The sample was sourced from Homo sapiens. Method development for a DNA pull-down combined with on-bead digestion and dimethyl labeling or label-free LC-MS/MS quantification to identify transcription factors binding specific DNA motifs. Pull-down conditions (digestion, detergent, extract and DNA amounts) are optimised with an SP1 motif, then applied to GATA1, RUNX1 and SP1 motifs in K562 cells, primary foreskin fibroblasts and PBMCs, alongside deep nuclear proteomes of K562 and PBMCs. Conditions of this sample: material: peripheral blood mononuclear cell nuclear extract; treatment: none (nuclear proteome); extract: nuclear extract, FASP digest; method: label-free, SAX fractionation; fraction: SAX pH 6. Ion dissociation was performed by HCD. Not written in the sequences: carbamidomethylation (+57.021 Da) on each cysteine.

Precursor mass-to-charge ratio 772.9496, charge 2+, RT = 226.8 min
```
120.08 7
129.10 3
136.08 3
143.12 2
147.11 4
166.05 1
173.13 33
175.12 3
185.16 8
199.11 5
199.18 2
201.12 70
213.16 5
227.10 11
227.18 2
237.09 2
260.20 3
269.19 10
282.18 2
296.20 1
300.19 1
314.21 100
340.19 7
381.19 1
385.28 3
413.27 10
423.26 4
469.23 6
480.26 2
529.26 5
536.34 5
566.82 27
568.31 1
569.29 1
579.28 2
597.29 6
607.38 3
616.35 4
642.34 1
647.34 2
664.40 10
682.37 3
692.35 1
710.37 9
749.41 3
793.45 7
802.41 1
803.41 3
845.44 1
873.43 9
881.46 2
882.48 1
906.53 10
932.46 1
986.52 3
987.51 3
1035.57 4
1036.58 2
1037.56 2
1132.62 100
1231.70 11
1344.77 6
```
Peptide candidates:
- SIIVPELEGALYLK	secure
Mass error: -1.0 ppm
Explained intensity: 84%
Cleavages seen: 12 of 13
Source protein: Amyloid beta A4 precursor protein-binding family B member 1-interacting protein (APBB1IP, Q7Z5R6)
Position in protein: 307-320
Measured neutral mass: 1543.885 Da
Residues the ladder does not order: S1-I2
Assigned peaks: y1-18 129.10 | Imm-Y 136.08 | y1 147.11 | a2 173.13 | internal-IV-28 185.16 | internal-PE-28 199.11 | internal-II-28 199.18 | b2 201.12 | internal-IV 213.16 | internal-PE 227.10 | internal-II 227.18 | y2 260.20 | b3-18 296.20 | b3 314.21 | internal-PEL 340.19 | a4 385.28 | b4 413.27 | y3 423.26 | internal-PELE 469.23 | y4 536.34 | y10^2 566.82 | internal-PELEGA 597.29 | y5 607.38 | y11^2 616.35 | y6 664.40 | y7 793.45 | y8 906.53 | y9 1035.57 | y10 1132.62 | y11 1231.70 | y12 1344.77